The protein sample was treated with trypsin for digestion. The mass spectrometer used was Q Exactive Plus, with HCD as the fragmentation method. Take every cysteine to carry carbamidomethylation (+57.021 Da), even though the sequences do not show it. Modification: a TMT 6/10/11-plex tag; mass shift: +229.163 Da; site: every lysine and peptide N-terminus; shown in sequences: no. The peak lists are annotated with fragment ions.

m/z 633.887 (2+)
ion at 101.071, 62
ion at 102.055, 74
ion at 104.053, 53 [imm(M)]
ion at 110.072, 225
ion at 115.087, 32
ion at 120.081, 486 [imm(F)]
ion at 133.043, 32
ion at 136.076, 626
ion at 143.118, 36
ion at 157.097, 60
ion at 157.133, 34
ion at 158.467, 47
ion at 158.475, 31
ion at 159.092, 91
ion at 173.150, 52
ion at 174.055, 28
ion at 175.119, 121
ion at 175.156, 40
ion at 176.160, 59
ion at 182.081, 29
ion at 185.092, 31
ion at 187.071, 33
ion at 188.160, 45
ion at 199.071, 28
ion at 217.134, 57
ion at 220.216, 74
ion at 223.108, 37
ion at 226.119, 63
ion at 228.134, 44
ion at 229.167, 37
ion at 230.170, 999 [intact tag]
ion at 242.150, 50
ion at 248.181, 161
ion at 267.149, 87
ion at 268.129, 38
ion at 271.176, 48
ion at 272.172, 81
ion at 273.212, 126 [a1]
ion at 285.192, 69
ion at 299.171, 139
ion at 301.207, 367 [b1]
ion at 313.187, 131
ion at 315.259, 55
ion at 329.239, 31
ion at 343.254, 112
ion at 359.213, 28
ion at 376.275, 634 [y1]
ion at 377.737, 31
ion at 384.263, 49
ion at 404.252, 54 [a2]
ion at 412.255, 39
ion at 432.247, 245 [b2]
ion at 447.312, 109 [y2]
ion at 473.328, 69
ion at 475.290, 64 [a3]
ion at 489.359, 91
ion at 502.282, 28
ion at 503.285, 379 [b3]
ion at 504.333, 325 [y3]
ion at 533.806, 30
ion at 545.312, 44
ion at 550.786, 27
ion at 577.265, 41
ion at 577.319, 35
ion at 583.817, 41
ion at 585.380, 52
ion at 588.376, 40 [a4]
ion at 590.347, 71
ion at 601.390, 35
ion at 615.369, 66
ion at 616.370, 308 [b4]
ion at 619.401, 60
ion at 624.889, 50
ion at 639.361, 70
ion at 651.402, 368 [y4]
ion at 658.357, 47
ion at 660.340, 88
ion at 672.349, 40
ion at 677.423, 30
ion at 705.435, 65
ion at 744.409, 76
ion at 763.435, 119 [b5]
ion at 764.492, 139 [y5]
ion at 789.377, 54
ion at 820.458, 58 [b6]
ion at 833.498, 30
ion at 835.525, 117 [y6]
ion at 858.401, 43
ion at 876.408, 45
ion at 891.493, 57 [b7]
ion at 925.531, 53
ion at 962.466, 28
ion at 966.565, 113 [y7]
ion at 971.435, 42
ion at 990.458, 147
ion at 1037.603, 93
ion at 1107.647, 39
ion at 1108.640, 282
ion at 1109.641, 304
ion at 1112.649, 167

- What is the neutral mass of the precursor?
  Neutral mass = 2 × (m/z − 1.00728) = 1265.759 Da.

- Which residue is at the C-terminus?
  Lysine (K)

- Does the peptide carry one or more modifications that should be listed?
  None.

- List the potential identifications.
  * AMAIFGAK, almost certain, 99%